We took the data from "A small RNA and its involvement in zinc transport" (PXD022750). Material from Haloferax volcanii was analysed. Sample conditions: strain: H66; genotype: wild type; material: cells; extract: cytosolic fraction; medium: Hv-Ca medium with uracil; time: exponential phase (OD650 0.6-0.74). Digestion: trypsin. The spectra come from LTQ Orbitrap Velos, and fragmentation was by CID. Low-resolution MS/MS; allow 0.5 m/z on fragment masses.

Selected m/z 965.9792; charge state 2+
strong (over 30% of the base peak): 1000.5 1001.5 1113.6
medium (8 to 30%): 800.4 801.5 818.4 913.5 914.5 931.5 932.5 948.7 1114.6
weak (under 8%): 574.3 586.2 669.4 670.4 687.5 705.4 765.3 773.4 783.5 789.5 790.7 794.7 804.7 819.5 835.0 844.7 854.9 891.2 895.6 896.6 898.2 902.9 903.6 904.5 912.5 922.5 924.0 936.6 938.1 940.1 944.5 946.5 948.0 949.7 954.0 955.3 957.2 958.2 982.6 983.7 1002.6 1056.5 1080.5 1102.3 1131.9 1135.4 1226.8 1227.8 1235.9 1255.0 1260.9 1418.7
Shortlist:
- TEMTELLLPNDTNNLGR (confidence 0.90)
PTMs: none | Calculated monoisotopic mass: 1929.9466 Da | Precursor mass error: -1.4 ppm | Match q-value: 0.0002 | Order taken from the database: T1-L6, P9-N10, D11-R17
Annotated peaks: y_7 (789.5) | y_9 (1000.5) | y_10 (1113.6) | y_11 (1226.8) | b_6 (705.4) | b_7 (818.4) | b_8 (931.5) | b_5-H2O (574.3) | b_7-H2O (800.4) | b_8-H2O (913.5) | b_7-H2O isotope (801.5) | b_7 isotope (819.5) | b_8-H2O isotope (914.5) | b_8 isotope (932.5) | y_9 isotope (1001.5) | y_10 isotope (1114.6) | y_11 isotope (1227.8)